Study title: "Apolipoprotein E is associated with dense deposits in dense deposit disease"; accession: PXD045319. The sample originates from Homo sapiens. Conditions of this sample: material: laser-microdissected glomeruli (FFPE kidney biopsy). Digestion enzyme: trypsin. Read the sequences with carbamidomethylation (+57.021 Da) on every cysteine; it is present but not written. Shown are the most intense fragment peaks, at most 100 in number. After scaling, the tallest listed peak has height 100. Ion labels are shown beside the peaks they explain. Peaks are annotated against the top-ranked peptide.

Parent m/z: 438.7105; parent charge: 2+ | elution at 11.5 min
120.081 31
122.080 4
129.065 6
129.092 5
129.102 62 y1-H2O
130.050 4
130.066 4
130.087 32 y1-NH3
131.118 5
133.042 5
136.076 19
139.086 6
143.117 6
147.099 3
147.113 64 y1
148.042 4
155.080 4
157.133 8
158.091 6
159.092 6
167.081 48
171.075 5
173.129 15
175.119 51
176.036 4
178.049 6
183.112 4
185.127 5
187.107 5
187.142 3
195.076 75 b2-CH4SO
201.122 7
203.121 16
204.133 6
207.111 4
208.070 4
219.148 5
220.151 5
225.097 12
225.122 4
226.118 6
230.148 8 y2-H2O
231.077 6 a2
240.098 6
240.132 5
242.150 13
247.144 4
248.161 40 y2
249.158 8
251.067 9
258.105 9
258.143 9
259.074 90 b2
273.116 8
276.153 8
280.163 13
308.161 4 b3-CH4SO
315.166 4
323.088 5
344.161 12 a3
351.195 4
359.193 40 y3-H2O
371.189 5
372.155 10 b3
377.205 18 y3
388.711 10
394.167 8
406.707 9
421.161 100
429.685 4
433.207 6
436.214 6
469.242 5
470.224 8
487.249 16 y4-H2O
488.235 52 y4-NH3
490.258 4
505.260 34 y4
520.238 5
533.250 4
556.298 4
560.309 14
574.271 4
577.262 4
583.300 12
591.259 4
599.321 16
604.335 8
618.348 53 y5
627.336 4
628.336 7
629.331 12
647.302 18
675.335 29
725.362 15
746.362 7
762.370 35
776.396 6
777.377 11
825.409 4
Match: (pyro)-QM(ox)IQETK
Estimated probability: 0.99
Modifications: cyclisation to pyroglutamate on the N-terminus and oxidation on M2; Molecular formula: C36H61N9O14S; Error: +0.7 ppm; Bond coverage: 5 of 6; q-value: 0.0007; Taxon: Homo sapiens; Residues the ladder does not order: Q1-M2